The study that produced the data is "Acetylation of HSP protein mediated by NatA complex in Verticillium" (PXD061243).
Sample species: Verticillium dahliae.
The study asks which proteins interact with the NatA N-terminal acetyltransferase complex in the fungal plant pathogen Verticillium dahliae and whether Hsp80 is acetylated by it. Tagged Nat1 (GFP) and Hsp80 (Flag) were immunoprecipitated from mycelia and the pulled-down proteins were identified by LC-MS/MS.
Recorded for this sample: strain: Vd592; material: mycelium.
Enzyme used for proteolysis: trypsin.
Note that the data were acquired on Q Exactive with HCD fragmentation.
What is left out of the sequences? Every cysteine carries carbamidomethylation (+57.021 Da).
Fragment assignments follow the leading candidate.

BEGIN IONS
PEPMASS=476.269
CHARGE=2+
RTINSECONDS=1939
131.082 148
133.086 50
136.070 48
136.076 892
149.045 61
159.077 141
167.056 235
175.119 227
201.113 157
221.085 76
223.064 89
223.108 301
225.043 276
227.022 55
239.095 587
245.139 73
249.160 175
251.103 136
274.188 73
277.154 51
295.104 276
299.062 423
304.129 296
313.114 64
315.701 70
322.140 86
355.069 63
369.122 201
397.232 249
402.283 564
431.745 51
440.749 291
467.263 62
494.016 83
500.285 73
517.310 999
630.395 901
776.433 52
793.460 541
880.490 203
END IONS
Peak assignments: 175.119 y1+ +R, 274.188 y2+ +V, 402.283 y3+ +K, 630.395 y5+ +EV, 315.701 y5++, 793.460 y6+ +Y, 397.232 y6++, 880.490 y7+ +S, 440.749 y7++, 159.077 b2+ +AS, 322.140 b3+ +Y, 776.433 y6-NH3+, 431.745 y7-H2O++, 304.129 b3-H2O+, 131.082 a2+, 467.263 precursor-H2O++, 223.108 int(SY-CO), 251.103 int(SY), 136.076 imm(Y)
Sequence: ASYEVKVR
Posterior probability: 0.99
Lower-ranked matches: none in contention
Mods: none; Molecular formula: C42H70N12O13; Theoretical neutral mass: 950.5185 Da; Share of listed intensity explained: 56%; Order not fixed by the main ion series: E4-V5